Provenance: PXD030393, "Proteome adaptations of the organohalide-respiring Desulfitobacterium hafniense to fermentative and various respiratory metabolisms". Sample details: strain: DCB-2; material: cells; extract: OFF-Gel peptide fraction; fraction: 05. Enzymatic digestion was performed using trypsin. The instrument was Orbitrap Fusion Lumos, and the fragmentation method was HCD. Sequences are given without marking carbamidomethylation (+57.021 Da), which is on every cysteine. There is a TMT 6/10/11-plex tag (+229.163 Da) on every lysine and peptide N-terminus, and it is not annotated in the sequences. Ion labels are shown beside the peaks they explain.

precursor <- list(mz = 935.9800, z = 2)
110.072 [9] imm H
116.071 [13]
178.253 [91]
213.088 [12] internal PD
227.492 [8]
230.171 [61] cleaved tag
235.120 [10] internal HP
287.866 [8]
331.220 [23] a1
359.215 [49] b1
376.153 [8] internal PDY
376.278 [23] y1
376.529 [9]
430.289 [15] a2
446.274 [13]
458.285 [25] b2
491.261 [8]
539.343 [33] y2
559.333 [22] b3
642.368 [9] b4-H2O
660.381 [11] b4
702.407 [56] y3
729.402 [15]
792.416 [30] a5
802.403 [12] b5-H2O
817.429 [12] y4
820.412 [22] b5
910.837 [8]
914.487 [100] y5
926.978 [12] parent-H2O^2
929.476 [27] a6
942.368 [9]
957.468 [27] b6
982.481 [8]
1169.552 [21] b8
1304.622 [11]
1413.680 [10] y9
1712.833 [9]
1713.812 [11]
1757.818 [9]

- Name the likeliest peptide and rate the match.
  1) EVTTCHPDYYK - 99%

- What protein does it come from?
  Leucine--tRNA ligase (leuS, B8FUR3), residues 124 to 134.

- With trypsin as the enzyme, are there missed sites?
  Zero missed sites.